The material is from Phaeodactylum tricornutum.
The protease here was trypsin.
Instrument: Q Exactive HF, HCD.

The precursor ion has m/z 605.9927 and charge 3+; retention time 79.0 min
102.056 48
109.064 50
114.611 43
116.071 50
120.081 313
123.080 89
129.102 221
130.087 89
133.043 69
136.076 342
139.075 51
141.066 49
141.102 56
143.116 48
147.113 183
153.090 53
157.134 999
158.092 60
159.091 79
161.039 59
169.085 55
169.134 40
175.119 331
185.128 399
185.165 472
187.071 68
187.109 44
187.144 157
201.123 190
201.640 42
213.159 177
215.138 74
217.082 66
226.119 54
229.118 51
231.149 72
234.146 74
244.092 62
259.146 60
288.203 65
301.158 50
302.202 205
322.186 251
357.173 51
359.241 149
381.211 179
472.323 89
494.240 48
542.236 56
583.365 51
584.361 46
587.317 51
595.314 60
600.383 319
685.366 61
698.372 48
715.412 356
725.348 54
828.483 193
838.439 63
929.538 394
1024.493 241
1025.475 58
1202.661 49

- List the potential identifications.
  #1 IVASGGEC[Carbamidomethyl]ITLDQLALR [99%]

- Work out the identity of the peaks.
  185.165 (a2), 929.538 (y8), 715.412 (y6), 175.119 (y1), 600.383 (y5), 213.159 (b2), 359.241 (y3), 472.323 (y4), 133.043 (imm. C(cam)), 288.203 (y2), 244.092 (internal GGE), 158.092 (y1-NH3), 1202.661 (y10), 102.056 (imm. E)

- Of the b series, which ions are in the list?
  b2.

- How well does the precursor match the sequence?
  Compared with the calculated m/z (605.9926), the error amounts to +0.1 ppm.

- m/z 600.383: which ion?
  At m/z 600.383 the ion is y5, which denotes the last 5 residues (QLALR), charge 1+.